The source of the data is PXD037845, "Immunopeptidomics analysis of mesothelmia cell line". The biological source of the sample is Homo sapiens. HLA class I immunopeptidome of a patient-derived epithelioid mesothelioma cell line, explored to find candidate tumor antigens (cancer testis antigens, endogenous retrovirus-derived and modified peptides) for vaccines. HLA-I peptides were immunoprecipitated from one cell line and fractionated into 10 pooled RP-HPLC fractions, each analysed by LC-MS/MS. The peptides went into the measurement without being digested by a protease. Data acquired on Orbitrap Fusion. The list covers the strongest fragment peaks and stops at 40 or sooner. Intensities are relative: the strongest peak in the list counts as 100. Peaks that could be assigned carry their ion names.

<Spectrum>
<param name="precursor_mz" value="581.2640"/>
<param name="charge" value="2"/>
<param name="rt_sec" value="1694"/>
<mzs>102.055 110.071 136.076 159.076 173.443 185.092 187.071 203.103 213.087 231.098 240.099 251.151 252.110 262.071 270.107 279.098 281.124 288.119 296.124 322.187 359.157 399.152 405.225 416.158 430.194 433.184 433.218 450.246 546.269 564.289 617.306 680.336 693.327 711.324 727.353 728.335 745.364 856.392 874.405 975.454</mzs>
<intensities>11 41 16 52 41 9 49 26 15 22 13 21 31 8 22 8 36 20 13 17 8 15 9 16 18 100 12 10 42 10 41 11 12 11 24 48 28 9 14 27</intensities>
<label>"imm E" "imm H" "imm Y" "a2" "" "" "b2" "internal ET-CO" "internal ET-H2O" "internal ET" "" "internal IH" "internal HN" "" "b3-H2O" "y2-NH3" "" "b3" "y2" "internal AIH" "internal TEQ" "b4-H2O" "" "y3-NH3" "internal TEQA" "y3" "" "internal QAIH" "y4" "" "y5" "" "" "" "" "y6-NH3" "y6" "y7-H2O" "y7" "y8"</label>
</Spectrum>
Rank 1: GETEQAIHNY 99%
Chemical formula: C49H72N14O19; Bonds covered: 7 of 9; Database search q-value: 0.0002; Protein's organism: Homo sapiens; Observed mass: 1160.513 Da